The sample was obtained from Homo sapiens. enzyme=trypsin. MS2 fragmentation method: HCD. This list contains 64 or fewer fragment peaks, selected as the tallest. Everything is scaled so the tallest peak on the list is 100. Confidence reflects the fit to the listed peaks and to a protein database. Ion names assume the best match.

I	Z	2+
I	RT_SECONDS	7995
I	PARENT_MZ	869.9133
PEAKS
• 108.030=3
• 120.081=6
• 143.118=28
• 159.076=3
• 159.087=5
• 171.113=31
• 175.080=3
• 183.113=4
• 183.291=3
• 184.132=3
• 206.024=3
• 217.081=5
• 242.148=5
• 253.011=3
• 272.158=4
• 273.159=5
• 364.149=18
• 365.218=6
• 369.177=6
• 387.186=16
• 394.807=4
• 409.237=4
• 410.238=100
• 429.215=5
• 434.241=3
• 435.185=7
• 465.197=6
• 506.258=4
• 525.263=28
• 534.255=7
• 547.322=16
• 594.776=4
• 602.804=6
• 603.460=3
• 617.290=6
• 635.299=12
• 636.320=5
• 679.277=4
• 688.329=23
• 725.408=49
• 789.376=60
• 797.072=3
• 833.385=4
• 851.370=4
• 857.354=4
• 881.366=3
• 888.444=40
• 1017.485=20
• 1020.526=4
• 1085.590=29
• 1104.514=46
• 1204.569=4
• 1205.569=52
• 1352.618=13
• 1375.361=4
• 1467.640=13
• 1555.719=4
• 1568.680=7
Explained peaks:
- 120.081: F immonium
Match: DRN[Deamidated]FTSEERKWNR
Confidence in the match: 25%
Also possible: DRNFTSEERKWN[Deamidated]R (prob. 20%); DRNFTSEERKWNR at M+1 (prob. 15%); none of these (prob. 40%)
Measured neutral mass: 1737.812 Da